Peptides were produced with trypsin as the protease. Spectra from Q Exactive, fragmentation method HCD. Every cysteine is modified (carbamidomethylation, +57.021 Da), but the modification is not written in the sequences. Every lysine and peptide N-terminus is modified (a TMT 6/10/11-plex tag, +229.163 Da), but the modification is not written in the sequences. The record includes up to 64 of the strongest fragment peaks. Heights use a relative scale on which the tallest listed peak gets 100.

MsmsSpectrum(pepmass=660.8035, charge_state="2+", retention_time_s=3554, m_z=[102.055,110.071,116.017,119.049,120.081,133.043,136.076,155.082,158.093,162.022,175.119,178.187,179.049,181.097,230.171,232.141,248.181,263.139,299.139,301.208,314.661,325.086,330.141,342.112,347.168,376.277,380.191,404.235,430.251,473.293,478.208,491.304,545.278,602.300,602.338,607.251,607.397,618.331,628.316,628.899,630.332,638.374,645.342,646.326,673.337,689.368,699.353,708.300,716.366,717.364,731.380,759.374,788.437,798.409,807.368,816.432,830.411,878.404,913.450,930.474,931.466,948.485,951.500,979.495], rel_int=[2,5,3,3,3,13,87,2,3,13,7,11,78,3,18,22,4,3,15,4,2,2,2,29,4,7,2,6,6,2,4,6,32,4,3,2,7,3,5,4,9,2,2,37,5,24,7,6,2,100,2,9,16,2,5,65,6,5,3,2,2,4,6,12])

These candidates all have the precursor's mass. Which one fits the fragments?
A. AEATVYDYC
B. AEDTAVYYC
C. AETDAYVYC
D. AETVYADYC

Best fit: B
Matched b and y ions stand at 6 for A, 9 for B, 7 for C and 5 for D.

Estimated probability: 99%
Assigned peaks:
ion	m/z
b5	717.36
immonium Y	136.08
y1	179.05
b6	816.43
b4	646.33
b3	545.28
y2	342.11
a5	689.37
intact tag	230.17
a6	788.44
immonium C(cam)	133.04
b7	979.50
b5-H2O	699.35
a7	951.50
b2	430.25
b4-H2O	628.32
b1	301.21
a4	618.33
internal-VY	263.14
immonium E	102.06